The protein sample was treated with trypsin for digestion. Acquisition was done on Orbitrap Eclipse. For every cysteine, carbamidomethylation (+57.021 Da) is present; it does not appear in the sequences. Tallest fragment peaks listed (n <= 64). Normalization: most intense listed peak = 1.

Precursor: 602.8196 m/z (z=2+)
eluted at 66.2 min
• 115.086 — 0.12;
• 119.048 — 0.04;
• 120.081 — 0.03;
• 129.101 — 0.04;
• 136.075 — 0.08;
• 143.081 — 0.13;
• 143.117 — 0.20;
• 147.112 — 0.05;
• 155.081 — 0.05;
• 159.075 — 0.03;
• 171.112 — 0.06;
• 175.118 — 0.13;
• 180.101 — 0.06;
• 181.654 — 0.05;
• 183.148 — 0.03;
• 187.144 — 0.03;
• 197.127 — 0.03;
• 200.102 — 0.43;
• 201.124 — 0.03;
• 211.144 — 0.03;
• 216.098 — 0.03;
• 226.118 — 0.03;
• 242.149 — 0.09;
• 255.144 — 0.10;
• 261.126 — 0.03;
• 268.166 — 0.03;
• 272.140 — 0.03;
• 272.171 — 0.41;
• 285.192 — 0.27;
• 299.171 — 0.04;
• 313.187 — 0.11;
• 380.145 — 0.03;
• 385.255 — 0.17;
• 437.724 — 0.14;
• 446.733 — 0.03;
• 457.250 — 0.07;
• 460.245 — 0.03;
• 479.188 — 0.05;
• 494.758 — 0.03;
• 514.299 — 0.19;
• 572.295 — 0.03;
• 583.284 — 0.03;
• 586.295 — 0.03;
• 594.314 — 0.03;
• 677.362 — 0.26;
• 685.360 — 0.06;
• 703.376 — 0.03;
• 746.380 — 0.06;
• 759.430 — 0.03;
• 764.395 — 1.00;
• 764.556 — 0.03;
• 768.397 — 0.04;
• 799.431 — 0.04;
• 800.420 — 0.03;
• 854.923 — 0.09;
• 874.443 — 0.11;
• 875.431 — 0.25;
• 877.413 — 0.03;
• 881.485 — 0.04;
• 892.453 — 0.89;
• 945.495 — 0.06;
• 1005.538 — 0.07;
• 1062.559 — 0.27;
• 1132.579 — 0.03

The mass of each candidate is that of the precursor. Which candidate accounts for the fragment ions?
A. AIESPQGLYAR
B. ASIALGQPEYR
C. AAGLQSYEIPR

Candidate C, AAGLQSYEIPR. In terms of matched b and y ions, the counts are 1 for A, 2 for B and 13 for C.

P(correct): 0.99
Assignments:
- y1, 175.118
- y2, 272.171
- y3, 385.255
- y4, 514.299
- y5, 677.362
- y6, 764.395
- y7, 892.453
- y7 2+, 446.733
- y8, 1005.538
- y9, 1062.559
- b2, 143.081
- b3, 200.102
- b4, 313.187
- y2-NH3, 255.144
- y6-H2O, 746.380
- y7-H2O, 874.443
- y7-NH3, 875.431
- y7-H2O 2+, 437.724
- y8-NH3 2+, 494.758
- a2, 115.086
- a4, 285.192
- internal GL-CO, 143.117
- internal GL, 171.112
- internal IP-CO, 183.148
- internal IP, 211.144
- internal QS, 216.098
- internal LQ, 242.149
- internal GLQ, 299.171
- internal SYE, 380.145
- immonium Y, 136.075